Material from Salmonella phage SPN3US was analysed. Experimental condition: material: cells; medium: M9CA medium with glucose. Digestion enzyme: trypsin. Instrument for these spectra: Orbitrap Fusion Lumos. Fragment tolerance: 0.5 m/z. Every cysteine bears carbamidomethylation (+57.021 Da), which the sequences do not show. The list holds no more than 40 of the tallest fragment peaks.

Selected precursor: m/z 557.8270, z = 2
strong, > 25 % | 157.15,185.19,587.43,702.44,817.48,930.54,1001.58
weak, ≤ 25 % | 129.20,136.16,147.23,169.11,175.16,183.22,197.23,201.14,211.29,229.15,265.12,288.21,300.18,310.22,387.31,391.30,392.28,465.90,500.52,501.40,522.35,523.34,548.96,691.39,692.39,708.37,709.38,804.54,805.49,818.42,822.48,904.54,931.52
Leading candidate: IALDDSLVIR
Confidence: secure
Elemental formula: C49H87N13O16
Precursor error: +0.1 ppm
Bond coverage: 9 of 9
Species: Salmonella phage
Measured neutral mass: 1113.639 Da
Residues the ladder does not order: none
Fragment ions:
ion	m/z
a2 or y1-H2O	157.15
y1	175.16
b2	185.19
y2	288.21
y3	387.31
y8++	465.90
y4	500.52
y9++	501.40
precursor-H2O++	548.96
y5	587.43
y6	702.44
y7	817.48
y7 isotope	818.42
y8	930.54
y8 isotope	931.52
y9	1001.58